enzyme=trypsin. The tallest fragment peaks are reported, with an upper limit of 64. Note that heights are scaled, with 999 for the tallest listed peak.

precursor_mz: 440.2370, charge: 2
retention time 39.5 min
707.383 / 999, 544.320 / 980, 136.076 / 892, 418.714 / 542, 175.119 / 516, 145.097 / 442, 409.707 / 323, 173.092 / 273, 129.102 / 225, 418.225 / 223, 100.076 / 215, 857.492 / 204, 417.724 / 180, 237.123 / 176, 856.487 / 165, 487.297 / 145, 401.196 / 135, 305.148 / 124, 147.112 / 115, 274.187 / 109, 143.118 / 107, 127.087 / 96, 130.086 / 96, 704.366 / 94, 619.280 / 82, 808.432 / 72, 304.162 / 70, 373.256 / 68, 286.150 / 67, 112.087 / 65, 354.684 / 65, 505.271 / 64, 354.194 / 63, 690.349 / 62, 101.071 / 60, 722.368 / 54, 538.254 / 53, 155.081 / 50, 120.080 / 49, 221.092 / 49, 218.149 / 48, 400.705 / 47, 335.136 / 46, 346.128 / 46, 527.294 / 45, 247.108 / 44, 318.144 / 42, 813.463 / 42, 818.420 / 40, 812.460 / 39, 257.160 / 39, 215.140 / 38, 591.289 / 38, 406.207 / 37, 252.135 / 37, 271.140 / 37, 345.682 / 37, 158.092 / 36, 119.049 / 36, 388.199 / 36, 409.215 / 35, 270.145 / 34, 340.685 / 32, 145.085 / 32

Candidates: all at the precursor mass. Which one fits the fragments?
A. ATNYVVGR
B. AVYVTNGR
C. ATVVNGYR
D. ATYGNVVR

Best fit: D

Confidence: secure, 99%
Ions assigned:
175.119: y1
274.187: y2
373.256: y3
487.297: y4
544.320: y5
707.383: y6
354.194: y6^2
808.432: y7
173.092: b2
158.092: y1-NH3
257.160: y2-NH3
527.294: y5-NH3
345.682: y6-NH3^2
155.081: b2-H2O
318.144: b3-H2O
145.097: a2
221.092: internal YG
271.140: internal GNV
335.136: internal YGN
112.087: imm R-NH3
136.076: imm Y